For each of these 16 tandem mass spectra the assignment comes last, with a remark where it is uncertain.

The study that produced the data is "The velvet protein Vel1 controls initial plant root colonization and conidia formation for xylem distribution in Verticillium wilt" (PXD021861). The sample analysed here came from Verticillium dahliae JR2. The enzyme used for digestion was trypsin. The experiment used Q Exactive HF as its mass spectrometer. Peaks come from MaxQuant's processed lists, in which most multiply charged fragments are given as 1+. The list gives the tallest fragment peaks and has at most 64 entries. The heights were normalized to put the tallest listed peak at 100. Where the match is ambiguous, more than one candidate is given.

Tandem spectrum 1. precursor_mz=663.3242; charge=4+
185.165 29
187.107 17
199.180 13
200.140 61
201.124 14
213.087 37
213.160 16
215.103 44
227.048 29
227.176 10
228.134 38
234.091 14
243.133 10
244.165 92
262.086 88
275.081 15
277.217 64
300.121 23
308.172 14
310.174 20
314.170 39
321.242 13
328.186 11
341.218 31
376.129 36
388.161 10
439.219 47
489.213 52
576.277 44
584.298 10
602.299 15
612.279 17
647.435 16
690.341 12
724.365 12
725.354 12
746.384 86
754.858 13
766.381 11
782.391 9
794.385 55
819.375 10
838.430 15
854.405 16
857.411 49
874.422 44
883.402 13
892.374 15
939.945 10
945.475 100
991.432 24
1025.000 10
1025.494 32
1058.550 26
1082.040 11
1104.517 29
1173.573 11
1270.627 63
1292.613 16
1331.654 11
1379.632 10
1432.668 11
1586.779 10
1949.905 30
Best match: none found

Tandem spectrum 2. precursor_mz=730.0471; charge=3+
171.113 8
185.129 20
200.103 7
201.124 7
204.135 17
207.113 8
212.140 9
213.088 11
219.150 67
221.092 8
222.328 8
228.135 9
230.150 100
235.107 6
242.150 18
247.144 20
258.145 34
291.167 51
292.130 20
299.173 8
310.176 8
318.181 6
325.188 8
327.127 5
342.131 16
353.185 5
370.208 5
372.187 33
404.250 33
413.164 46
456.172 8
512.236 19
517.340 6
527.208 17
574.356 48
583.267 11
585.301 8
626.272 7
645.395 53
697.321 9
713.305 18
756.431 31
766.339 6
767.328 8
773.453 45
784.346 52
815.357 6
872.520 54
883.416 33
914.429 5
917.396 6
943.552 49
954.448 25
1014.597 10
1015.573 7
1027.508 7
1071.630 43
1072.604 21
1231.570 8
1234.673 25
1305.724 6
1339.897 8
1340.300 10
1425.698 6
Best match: [Carbamidomethyl]-SINPDEAVAYGAAVQAGILSGK
P(correct): 65%
Other possibilities: nothing close
Peak assignments: 171.113: AV internal | 200.103: QA internal | 201.124: LS internal | 204.135: y2 | 207.113: AY-CO internal | 213.088: PD internal | 221.092: YG internal | 228.135: IN internal | 230.150: a2 | 235.107: AY internal | 242.150: AVA internal | 258.145: b2 | 291.167: y3 | 292.130: AYG internal | 299.173: AVQ internal | 325.188: INP internal | 327.127: NPD internal | 342.131: PDE internal | 370.208: AAVQ internal | 372.187: b3 | 404.250: y4 | 413.164: PDEA internal | 456.172: NPDE internal | 512.236: PDEAV internal | 517.340: y5 | 574.356: y6 | 645.395: y7 | 713.305: b6 | 756.431: y8-NH3 | 766.339: b7-H2O | 767.328: b7-NH3 | 773.453: y8 | 784.346: b7 | 872.520: y9 | 883.416: b8 | 943.552: y10 | 954.448: b9 | 1014.597: y11 | 1071.630: y12 | 1234.673: y13 | 1305.724: y14

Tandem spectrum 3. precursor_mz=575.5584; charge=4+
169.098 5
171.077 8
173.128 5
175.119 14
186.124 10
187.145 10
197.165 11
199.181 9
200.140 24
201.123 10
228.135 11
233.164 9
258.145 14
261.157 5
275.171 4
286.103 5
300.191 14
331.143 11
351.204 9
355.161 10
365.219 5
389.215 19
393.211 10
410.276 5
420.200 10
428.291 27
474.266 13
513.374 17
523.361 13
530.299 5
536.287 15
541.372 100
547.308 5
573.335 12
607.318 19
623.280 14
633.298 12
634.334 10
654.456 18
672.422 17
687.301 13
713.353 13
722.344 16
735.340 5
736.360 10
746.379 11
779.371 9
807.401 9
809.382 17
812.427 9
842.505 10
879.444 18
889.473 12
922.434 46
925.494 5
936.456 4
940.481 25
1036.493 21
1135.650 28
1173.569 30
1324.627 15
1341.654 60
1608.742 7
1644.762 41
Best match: KSVLLISTDPAHNLSDAFNQK with an M+1 precursor
P(correct): 99%
Other possibilities: nothing close
Peak assignments: 169.098: PA internal | 173.128: IS-CO internal | 200.140: NL-CO internal | 201.123: IS internal | 228.135: NL internal | 258.145: y2-NH3 | 275.171: y2 | 300.191: SVL internal | 389.215: y3 | 410.276: b4-H2O | 420.200: PAHN internal | 428.291: b4 | 513.374: a5 | 523.361: b5-H2O | 536.287: y4 | 541.372: b5 | 607.318: y5 | 654.456: b6 | 722.344: y6 | 779.371: y14^2 | 809.382: y7 | 1036.493: y9 | 1173.569: y10 | 1324.627: y12-NH3 | 1341.654: y12 | 1644.762: y15

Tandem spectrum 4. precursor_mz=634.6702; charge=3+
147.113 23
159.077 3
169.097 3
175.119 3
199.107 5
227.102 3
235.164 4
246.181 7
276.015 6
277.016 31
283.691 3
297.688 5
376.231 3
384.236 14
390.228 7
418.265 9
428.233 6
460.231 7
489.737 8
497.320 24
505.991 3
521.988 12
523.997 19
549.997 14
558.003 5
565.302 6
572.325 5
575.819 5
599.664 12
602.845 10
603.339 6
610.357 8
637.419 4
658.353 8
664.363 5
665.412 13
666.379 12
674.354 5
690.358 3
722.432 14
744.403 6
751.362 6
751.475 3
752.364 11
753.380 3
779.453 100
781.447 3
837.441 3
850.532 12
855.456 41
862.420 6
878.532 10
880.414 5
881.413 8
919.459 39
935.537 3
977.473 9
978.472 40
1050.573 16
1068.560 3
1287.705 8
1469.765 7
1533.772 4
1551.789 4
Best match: unassigned

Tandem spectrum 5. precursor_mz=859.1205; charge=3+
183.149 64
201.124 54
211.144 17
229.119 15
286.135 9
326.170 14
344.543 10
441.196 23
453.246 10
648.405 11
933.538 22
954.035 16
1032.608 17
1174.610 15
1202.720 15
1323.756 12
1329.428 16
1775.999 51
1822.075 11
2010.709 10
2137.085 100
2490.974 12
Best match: no confident match

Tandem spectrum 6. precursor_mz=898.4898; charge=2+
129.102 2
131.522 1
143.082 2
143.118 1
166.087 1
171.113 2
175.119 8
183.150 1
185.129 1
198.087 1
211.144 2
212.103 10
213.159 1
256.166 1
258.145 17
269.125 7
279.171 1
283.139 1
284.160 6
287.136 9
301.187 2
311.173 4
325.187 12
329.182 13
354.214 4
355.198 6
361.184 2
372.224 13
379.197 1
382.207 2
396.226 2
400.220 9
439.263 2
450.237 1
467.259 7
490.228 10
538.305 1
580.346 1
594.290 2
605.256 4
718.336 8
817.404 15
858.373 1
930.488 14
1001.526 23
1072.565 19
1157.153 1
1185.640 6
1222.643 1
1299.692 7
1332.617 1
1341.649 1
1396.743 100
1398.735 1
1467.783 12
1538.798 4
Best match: SGIAAPNLAAIVLDEADR
P(correct): 90%
Other possibilities: nothing close
Peak assignments: 143.082: AA internal | 143.118: GI-CO internal | 171.113: GI internal | 175.119: y1 | 185.129: IA internal | 212.103: PN internal | 213.159: IV internal | 256.166: IAA internal | 258.145: b3 | 283.139: APN internal | 301.187: a4 | 311.173: b4-H2O | 325.187: PNL internal | 329.182: b4 | 361.184: y3 | 372.224: a5 | 382.207: b5-H2O | 396.226: APNL internal | 400.220: b5 | 467.259: PNLAA internal | 490.228: y4 | 580.346: PNLAAI internal | 594.290: b7-NH3 | 605.256: y5 | 718.336: y6 | 817.404: y7 | 930.488: y8 | 1001.526: y9 | 1072.565: y10 | 1185.640: y11 | 1299.692: y12 | 1396.743: y13 | 1467.783: y14

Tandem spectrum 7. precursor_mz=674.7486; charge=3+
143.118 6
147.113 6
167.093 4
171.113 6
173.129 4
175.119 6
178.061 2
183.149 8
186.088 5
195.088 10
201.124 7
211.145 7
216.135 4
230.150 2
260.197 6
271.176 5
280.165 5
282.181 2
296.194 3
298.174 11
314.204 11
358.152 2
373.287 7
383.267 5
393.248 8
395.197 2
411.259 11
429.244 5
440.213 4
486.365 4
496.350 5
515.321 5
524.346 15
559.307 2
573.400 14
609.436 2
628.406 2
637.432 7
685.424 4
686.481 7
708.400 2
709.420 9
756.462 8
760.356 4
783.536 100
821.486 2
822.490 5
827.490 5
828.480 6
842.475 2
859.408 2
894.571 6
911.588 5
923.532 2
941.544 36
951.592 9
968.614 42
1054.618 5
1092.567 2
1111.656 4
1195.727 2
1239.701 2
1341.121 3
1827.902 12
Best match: SKVTVLGAAGGIGQPLSLLLK
P(correct): 99%
Other possibilities: nothing close
Peak assignments: 143.118: LG-CO internal | 147.113: y1 | 171.113: LG internal | 173.129: VT-CO internal | 183.149: PL-CO internal | 186.088: GQ internal | 201.124: VT internal | 211.145: PL internal | 216.135: b2 | 260.197: y2 | 298.174: b3-NH3 | 373.287: y3 | 383.267: y7-H2O^2 | 411.259: PLSL internal | 486.365: y4 | 515.321: b5 | 524.346: PLSLL internal | 573.400: y5 | 628.406: b6 | 637.432: PLSLLL internal | 685.424: b7 | 686.481: y6 | 756.462: b8 | 783.536: y7 | 827.490: b9 | 894.571: y8-NH3 | 911.588: y8 | 923.532: b11-H2O | 941.544: b11 | 951.592: y9-NH3 | 968.614: y9 | 1054.618: b12 | 1111.656: b13 | 1195.727: y12 | 1239.701: b14

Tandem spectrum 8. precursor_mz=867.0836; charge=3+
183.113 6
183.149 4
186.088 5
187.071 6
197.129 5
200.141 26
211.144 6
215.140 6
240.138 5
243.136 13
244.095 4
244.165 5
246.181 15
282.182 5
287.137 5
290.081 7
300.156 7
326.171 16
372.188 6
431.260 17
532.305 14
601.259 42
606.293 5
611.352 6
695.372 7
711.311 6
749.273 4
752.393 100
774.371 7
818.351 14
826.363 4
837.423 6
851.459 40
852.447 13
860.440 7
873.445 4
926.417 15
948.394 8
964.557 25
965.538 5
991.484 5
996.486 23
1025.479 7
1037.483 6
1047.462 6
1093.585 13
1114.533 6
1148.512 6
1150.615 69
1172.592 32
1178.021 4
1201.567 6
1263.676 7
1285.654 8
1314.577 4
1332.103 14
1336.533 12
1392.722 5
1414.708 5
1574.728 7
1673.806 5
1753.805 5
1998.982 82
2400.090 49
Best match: AKGDNDPLDVC[Carbamidomethyl]EIGELVGYTGQVK with a sodium ion in place of a proton (+21.982 Da) (unlocalised)
P(correct): 90%
Other possibilities: nothing close
Peak assignments: 183.113: b2-NH3 | 183.149: PL-CO internal | 186.088: GQ internal | 187.071: GE internal | 200.141: b2 | 211.144: PL internal | 215.140: EL-CO internal | 240.138: b3-NH3 | 243.136: EL internal | 246.181: y2 | 287.137: TGQ internal | 300.156: IGE internal | 326.171: DPL internal | 372.188: b4 | 431.260: y4 | 532.305: y5 | 601.259: b6 | 695.372: y6 | 752.393: y7 | 818.351: b15^2 | 837.423: y15^2 | 851.459: y8 | 926.417: b9 | 964.557: y9 | 991.484: y18-NH3^2 | 1025.479: b10 | 1093.585: y10 | 1114.533: y20^2 | 1150.615: y11 | 1263.676: y12 | 1336.533: b12 | 1414.708: y13 | 1574.728: y14 | 1673.806: y15 | 1998.982: y18 | 2400.090: y22

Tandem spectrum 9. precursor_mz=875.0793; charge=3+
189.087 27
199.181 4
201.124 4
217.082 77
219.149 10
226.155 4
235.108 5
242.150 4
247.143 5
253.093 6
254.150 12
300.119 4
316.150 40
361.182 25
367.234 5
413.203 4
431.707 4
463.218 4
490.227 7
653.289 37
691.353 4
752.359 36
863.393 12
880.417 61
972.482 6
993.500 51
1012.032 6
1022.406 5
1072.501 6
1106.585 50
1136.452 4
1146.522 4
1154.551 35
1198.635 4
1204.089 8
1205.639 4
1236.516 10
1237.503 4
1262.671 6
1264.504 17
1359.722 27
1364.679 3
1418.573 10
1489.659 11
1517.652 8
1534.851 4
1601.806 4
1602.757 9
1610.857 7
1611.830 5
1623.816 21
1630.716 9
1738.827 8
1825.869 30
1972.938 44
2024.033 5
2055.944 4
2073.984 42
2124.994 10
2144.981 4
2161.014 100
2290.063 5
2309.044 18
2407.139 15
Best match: SEVFSTFSDNQPGVLIQVYEGER and a sodium ion in place of a proton (+21.982 Da), position not fixed by the fragments
P(correct): 90%
Other possibilities: nothing close
Peak assignments: 189.087: a2 | 217.082: b2 | 219.149: VF-CO internal | 235.108: FS internal | 242.150: IQ internal | 247.143: VF internal | 254.150: PGV internal | 316.150: b3 | 361.182: y3 | 367.234: PGVL internal | 431.707: y7-H2O^2 | 463.218: b4 | 490.227: y4 | 653.289: y5 | 752.359: y6 | 863.393: y7-NH3 | 880.417: y7 | 993.500: y8 | 1022.406: b9 | 1072.501: y19-NH3^2 | 1106.585: y9 | 1136.452: b10 | 1154.551: y20^2 | 1204.089: y21^2 | 1205.639: y10 | 1236.516: a11 | 1262.671: y11 | 1264.504: b11 | 1359.722: y12 | 1418.573: b13 | 1489.659: a14 | 1517.652: b14 | 1738.827: y15 | 1825.869: y16 | 1972.938: y17 | 2073.984: y18 | 2161.014: y19 | 2290.063: y20-H2O | 2407.139: y21

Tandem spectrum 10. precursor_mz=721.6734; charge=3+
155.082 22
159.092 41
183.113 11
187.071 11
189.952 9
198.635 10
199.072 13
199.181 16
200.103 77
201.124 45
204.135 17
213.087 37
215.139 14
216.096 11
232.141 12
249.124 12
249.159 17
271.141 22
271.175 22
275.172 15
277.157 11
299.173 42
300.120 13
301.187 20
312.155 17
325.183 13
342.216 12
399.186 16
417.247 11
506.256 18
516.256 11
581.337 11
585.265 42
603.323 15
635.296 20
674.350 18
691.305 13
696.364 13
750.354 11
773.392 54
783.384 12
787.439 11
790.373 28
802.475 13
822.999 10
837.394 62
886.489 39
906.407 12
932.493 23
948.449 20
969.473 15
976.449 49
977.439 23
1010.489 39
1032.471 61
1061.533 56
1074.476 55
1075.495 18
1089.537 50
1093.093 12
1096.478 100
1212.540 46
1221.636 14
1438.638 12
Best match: AGAVAPSDVWIPAGNTGM[Oxidation]EPGK and a sodium ion in place of a proton (+21.982 Da), position not fixed by the fragments
P(correct): 40%
Other possibilities: nothing close
Peak assignments: 159.092: immonium W | 200.103: b3 | 204.135: y2 | 271.175: a4 | 299.173: b4 | 301.187: y3 | 691.305: b8 | 790.373: b9 | 906.407: y9 | 976.449: b10 | 977.439: y10 | 1010.489: y11-CH4SO | 1074.476: y11 | 1089.537: b11

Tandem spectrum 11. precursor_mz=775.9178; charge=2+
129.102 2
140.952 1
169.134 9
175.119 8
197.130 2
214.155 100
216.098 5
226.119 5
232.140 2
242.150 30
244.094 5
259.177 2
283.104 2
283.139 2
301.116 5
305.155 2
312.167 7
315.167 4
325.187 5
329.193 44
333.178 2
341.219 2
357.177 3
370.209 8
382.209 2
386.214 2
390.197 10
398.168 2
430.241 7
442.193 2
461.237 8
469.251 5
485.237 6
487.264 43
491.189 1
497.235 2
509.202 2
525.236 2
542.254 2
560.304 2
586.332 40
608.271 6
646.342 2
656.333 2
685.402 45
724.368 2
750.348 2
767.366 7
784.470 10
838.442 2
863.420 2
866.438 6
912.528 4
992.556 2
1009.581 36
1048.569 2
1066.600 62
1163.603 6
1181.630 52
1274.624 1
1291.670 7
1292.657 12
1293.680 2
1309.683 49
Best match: [Carbamidomethyl]-ALQDGPQVVVGTPGR
P(correct): 65%
Other possibilities: nothing close
Peak assignments: 175.119: y1 | 214.155: a2 | 216.098: QD-CO internal | 226.119: PQ internal | 232.140: y2 | 242.150: b2 | 244.094: QD internal | 283.139: GPQ internal | 301.116: QDG internal | 312.167: y3-NH3 | 325.187: PQV internal | 329.193: y3 | 357.177: LQD internal | 370.209: b3 | 382.209: GPQV internal | 398.168: QDGP internal | 430.241: y4 | 469.251: y5-H2O | 485.237: b4 | 487.264: y5 | 525.236: b5-NH3 | 542.254: b5 | 586.332: y6 | 646.342: y13-H2O^2 | 685.402: y7 | 750.348: b7-NH3 | 767.366: b7 | 784.470: y8 | 838.442: a8 | 866.438: b8 | 912.528: y9 | 992.556: y10-NH3 | 1009.581: y10 | 1066.600: y11 | 1181.630: y12 | 1291.670: y13-H2O | 1292.657: y13-NH3 | 1309.683: y13

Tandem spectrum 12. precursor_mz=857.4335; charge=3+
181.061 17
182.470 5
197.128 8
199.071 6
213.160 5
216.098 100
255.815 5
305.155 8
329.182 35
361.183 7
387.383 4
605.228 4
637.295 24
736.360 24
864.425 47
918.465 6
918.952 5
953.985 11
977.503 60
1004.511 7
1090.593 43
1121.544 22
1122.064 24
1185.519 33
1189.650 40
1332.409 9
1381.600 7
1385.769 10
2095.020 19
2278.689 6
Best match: SQIFSTAADNQPVVLIQVFEGER with a sodium ion in place of a proton (+21.982 Da) (unlocalised)
P(correct): 90%
Other possibilities: nothing close
Peak assignments: 197.128: PV internal | 199.071: b2-NH3 | 213.160: VL internal | 216.098: b2 | 329.182: b3 | 361.183: y3 | 637.295: y5 | 736.360: y6 | 864.425: y7 | 918.465: y16^2 | 953.985: y17^2 | 977.503: y8 | 1004.511: y18^2 | 1090.593: y9 | 1121.544: y20^2 | 1185.519: b11 | 1189.650: y10 | 1385.769: y12 | 2095.020: y19

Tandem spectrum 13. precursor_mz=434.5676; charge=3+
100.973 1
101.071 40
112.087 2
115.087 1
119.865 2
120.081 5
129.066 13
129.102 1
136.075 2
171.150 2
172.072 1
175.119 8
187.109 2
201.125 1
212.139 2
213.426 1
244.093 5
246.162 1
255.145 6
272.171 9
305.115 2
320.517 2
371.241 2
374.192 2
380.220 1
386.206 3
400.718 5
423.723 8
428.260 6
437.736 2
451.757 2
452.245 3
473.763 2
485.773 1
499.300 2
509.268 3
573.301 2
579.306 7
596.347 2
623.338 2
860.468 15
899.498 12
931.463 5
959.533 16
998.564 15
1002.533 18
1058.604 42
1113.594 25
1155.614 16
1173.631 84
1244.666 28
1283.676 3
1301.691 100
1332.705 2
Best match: none found

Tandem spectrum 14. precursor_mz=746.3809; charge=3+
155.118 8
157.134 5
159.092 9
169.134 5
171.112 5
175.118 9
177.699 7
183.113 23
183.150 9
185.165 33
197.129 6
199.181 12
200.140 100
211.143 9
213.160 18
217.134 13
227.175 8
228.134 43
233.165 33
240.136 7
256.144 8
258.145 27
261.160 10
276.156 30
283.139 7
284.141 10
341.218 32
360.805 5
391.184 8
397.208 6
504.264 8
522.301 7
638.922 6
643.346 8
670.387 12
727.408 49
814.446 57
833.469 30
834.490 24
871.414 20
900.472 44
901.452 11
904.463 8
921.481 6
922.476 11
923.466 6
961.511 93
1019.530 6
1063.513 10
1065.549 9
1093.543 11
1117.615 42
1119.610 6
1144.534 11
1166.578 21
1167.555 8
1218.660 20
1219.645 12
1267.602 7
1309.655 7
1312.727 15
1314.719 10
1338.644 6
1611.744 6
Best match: IVSSSDPNAFGSIFSGPLEGVR with an M+1 precursor
P(correct): 90%
Other possibilities: nothing close
Peak assignments: 175.118: y1 | 185.165: a2 | 213.160: b2 | 240.136: GSI-H2O internal | 258.145: GSI internal | 283.139: PNA internal | 397.208: GPLE internal | 670.387: y6 | 727.408: y7 | 814.446: y8 | 871.414: b9 | 961.511: y9 | 1144.534: b12-H2O

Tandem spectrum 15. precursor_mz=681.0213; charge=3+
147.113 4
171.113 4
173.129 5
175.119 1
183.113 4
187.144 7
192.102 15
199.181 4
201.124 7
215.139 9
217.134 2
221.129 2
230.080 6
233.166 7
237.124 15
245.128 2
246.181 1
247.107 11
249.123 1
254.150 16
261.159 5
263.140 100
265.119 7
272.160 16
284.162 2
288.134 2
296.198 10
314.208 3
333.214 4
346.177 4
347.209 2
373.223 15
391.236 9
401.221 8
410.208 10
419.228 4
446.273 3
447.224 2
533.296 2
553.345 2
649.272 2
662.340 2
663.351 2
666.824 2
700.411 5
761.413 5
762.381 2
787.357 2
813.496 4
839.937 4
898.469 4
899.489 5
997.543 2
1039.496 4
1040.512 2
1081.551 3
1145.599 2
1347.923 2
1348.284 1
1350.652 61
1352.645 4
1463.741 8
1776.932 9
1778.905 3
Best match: unidentified

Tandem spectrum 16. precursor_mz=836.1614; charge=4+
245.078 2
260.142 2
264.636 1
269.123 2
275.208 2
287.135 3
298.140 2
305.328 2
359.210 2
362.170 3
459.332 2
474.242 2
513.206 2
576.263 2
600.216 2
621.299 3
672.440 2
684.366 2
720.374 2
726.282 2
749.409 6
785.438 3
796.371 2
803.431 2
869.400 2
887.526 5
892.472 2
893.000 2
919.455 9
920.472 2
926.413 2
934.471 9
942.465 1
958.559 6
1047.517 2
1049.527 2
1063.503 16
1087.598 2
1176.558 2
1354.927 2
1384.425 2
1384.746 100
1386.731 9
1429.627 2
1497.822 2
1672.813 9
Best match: MKVDFVDVEYSDENTALPAEEASQNVALKK with an M+1 precursor
P(correct): 95%
Other possibilities: nothing close
Peak assignments: 245.078: DE internal | 260.142: b2 | 269.123: NTA-H2O internal | 275.208: y2 | 287.135: NTA internal | 298.140: PAE internal | 359.210: b3 | 362.170: VDF internal | 459.332: y4 | 474.242: b4 | 621.299: b5 | 672.440: y6 | 684.366: y13-NH3^2 | 720.374: b6 | 749.409: y14^2 | 887.526: y8 | 892.472: y17^2 | 934.471: b8 | 958.559: y9 | 1049.527: y20-NH3^2 | 1063.503: b9 | 1087.598: y10 | 1384.746: y13 | 1497.822: y14